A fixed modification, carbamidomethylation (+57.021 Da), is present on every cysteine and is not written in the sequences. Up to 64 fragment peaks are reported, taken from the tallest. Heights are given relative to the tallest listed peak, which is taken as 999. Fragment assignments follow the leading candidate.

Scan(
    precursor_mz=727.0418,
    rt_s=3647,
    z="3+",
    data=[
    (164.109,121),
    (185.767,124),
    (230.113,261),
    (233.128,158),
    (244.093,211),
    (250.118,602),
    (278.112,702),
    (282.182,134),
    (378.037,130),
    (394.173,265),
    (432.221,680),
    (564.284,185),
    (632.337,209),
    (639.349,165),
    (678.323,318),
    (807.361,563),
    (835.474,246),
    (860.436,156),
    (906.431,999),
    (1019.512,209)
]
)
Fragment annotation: 230.113 b2, 244.093 internal EN, 394.173 y3, 564.284 y5, 639.349 b6-H2O, 678.323 y6, 807.361 y7, 906.431 y8, 1019.512 y9
Suggested sequence: TQVVQTIENFIVENGLSCK (very likely, 90%)
PTMs: only the fixed ones
Calculated mass: 2178.0991 Da
Precursor mass error: +2.1 ppm
Intensity explained: 49%
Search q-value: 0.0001
Protein: Hydrolase, alpha/beta fold family protein (TGGT1_267050, A0A125YZJ0)
Protein's organism: Toxoplasma gondii
Precursor neutral mass: 2178.104 Da
Stretches of unproven order: T1-Q2, V3-F10, G15-L16, S17-K19

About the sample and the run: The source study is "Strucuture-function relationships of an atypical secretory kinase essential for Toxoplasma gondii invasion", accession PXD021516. Taxon: Toxoplasma gondii GT1. Toxoplasma gondii tachyzoites with the rhoptry kinase RON13 knocked down were compared with parental parasites. RON4 was immunoprecipitated and analysed by mass spectrometry to study the RON complex. The study aims to show how RON13 affects phosphorylation and invasion. Cleaved with trypsin. Spectrometer: Q Exactive Plus.